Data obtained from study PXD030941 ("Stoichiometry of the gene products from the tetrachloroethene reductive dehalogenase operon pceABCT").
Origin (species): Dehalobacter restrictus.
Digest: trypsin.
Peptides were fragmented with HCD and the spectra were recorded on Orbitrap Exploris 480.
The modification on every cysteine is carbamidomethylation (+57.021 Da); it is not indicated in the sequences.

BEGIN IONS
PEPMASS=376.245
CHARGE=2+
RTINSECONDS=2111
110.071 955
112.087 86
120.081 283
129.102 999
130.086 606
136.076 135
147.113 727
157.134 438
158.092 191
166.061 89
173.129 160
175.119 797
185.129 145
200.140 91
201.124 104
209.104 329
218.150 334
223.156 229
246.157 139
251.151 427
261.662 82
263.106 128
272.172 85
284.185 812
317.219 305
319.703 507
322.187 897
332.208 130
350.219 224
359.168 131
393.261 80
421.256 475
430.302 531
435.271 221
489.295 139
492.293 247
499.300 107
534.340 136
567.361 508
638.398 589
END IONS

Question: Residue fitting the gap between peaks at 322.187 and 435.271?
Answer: A residue mass of 113.084, that of leucine or isoleucine (L/I), matches the observed gap of 113.084.

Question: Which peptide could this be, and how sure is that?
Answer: IAHLVAK
Reliability: 0.99

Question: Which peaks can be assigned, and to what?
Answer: y1-H2O 129.102 | imm. H 110.071 | b3 322.187 | y5²⁺ 284.185 | y1 147.113 | y1-NH3 130.086 | y6 638.398 | y4 430.302 | y5 567.361 | y6²⁺ 319.703 | int(AHLV) 421.256 | a2 157.134 | int(HL) 251.151 | y2 218.150 | int(AH) 209.104 | y3 317.219 | int(HL-CO) 223.156 | int(HLV) 350.219 | b4 435.271 | b2 185.129 | b5 534.340 | y2-NH3 201.124 | y2-H2O 200.140

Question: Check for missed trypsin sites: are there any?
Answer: No site was missed.

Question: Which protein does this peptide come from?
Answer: ATP-dependent DNA helicase (pcrA, A0A857DKK3), residues 40 to 46.